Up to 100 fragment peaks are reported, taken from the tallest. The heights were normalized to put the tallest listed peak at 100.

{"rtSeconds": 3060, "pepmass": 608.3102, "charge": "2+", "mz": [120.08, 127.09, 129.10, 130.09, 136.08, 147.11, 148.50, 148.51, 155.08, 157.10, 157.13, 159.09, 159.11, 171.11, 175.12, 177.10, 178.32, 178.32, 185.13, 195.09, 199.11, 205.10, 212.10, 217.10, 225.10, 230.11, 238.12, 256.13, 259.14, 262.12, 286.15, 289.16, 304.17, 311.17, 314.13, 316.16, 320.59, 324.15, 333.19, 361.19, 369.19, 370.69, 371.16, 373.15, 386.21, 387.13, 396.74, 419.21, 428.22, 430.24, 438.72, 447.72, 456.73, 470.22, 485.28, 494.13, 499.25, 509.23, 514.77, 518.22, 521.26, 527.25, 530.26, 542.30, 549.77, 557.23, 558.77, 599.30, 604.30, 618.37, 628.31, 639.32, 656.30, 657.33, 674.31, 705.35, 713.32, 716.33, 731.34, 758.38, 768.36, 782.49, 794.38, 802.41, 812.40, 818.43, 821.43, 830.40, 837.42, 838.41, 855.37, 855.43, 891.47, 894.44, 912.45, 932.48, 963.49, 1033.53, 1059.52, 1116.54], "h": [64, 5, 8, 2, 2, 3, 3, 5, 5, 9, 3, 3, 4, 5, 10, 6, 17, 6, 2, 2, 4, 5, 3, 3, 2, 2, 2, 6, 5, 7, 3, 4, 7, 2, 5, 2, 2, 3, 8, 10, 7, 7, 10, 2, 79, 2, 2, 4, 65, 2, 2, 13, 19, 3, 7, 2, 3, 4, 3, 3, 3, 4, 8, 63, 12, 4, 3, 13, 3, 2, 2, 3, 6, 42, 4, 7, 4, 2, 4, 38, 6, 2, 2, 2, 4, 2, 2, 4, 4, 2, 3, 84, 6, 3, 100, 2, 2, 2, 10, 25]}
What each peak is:
175.12: y1 +R
289.16: y2 +N
386.21: y3 +P
485.28: y4 +V
542.30: y5 +G
657.33: y6 +D
758.38: y7 +T
855.43: y8 +P
428.22: y8++
912.45: y9 +G
456.73: y9++
1059.52: y10 +F
530.26: y10++
1116.54: y11 +G
558.77: y11++
157.10: b2 +VG
304.17: b3 +F
361.19: b4 +G
674.31: b7 +PTD
731.34: b8 +G
830.40: b9 +V
369.19: y3-NH3
639.32: y6-H2O
370.69: y7-H2O++
837.42: y8-H2O
838.41: y8-NH3
419.21: y8-H2O++
894.44: y9-H2O
447.72: y9-H2O++
521.26: y10-H2O++
549.77: y11-H2O++
286.15: b3-H2O
656.30: b7-H2O
713.32: b8-H2O
812.40: b9-H2O
129.10: a2
333.19: a4
802.41: a9
599.30: precursor-H2O++
127.09: internal GP-CO
155.08: internal GP
171.11: internal PT-CO
177.10: internal GF-CO
199.11: internal PT
205.10: internal GF
212.10: internal PN
238.12: internal GPT-H2O
256.13: internal GPT
262.12: internal GFG
311.17: internal VPN
314.13: internal PTD
371.16: internal GPTD
470.22: internal PTDGV
120.08: immonium F
First choice: VGFGPTDGVPNR
Match confidence: very strong, 99%
Elemental formula: C53H82N16O17 | Monoisotopic mass: 1214.6044 Da | Mass error: +1.2 ppm | Observed mass: 1214.606 Da

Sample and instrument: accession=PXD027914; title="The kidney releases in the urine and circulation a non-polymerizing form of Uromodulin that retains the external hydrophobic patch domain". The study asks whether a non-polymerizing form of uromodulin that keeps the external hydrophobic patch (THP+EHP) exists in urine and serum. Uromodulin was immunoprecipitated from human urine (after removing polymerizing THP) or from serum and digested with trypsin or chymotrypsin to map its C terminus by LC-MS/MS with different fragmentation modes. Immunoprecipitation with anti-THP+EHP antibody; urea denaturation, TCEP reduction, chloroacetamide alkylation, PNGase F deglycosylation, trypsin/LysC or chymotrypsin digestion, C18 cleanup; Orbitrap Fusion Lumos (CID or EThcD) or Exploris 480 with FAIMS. Sample details: organism: Homo sapiens; method: Orbitrap Fusion Lumos, trypsin digest, EThcD. Proteolysis was carried out with trypsin. Frag. method: HCD.